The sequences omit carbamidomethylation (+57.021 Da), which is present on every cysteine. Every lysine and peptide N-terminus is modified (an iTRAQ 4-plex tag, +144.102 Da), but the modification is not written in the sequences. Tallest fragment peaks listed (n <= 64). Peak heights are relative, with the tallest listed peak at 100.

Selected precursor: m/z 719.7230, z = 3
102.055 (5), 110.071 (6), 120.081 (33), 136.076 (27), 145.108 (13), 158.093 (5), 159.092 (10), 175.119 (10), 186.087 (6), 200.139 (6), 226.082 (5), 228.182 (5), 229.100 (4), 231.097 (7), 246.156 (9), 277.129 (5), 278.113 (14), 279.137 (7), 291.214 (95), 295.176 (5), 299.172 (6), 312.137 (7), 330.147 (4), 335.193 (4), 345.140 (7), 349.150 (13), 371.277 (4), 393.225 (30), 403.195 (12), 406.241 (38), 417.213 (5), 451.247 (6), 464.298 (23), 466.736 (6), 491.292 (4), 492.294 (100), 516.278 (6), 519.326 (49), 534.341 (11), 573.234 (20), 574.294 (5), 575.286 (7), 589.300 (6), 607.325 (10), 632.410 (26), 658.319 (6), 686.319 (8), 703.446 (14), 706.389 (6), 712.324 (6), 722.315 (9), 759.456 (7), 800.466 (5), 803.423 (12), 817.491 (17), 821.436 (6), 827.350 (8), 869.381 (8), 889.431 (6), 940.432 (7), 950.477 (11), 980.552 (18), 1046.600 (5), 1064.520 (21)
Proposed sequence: TFVPMTENIYNAIIDK
Reliability: 0.99
Runners-up: none found
Molecular formula: C93[13C]6H157N21[15N]2O28S
Precursor error: +1.9 ppm
Intensity explained: 75%
Organism: Mus musculus
Residues whose order the peaks leave open: P4-T6
Peaks accounted for:
| m/z | ion |
|---|---|
| 102.055 | imm E |
| 120.081 | imm F |
| 136.076 | imm Y |
| 145.108 | intact tag |
| 158.093 | NA-CO internal |
| 186.087 | NA internal |
| 229.100 | PM internal |
| 231.097 | TE internal |
| 246.156 | b1 |
| 278.113 | YN internal |
| 291.214 | y1 |
| 299.172 | NAI internal |
| 312.137 | PMT-H2O internal |
| 330.147 | PMT internal |
| 345.140 | TEN internal |
| 349.150 | YNA internal |
| 393.225 | b2 |
| 406.241 | y2 |
| 464.298 | a3 |
| 492.294 | b3 |
| 519.326 | y3 |
| 573.234 | PMTEN internal |
| 632.410 | y4 |
| 686.319 | PMTENI internal |
| 703.446 | y5 |
| 800.466 | y6-NH3 |
| 803.423 | b6-H2O |
| 817.491 | y6 |
| 821.436 | b6 |
| 950.477 | b7 |
| 980.552 | y7 |
| 1064.520 | b8 |

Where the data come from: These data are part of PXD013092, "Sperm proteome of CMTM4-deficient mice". Source species: Mus musculus. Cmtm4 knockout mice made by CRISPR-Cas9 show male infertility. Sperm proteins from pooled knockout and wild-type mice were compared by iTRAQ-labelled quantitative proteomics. Proteolysis was carried out with trypsin. The mass spectrometer used for acquisition was Q Exactive.